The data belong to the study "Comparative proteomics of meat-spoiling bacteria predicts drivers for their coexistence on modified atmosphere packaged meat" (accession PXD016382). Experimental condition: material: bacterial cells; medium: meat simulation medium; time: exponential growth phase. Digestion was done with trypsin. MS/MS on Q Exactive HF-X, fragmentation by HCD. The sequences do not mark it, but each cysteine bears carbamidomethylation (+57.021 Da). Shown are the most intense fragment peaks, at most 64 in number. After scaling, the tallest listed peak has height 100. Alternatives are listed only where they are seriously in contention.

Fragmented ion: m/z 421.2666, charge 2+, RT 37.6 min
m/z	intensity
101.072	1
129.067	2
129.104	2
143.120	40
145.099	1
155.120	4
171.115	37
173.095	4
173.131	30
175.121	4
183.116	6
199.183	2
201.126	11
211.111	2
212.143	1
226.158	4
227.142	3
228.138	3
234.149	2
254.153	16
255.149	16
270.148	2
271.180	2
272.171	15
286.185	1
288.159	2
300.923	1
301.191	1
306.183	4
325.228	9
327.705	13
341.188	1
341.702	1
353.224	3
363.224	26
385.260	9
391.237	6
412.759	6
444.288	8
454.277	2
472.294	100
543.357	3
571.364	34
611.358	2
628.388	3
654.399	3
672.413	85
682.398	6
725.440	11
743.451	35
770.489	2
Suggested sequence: AGGLVPISK (90%)
Mods: none
Elemental formula: C38H68N10O11
Intensity explained: 3%
Observed mass: 840.519 Da
Residues whose order the peaks leave open: G3-L4, P6-I7, S8-K9
What each peak is:
101.072	1	a2
129.067	2	b2
129.104	2	y1-H2O
143.120	40	?
145.099	1	?
155.120	4	?
171.115	37	?
173.095	4	?
173.131	30	?
175.121	4	?
183.116	6	?
199.183	2	?
201.126	11	?
211.111	2	?
212.143	1	?
226.158	4	?
227.142	3	?
228.138	3	?
234.149	2	y2
254.153	16	?
255.149	16	?
270.148	2	?
271.180	2	?
272.171	15	?
286.185	1	?
288.159	2	?
300.923	1	?
301.191	1	?
306.183	4	?
325.228	9	?
327.705	13	?
341.188	1	?
341.702	1	?
353.224	3	?
363.224	26	?
385.260	9	?
391.237	6	?
412.759	6	?
444.288	8	y4
454.277	2	?
472.294	100	?
543.357	3	y5
571.364	34	?
611.358	2	?
628.388	3	?
654.399	3	?
672.413	85	?
682.398	6	?
725.440	11	?
743.451	35	?
770.489	2	y8
Probable co-eluting peptide: VATVSLPR, 2+, precursor 421.76. Ions: b2 171.12, y1 175.12, y3 385.26, y4 472.29, y5 571.36, y6 672.41, y7 743.45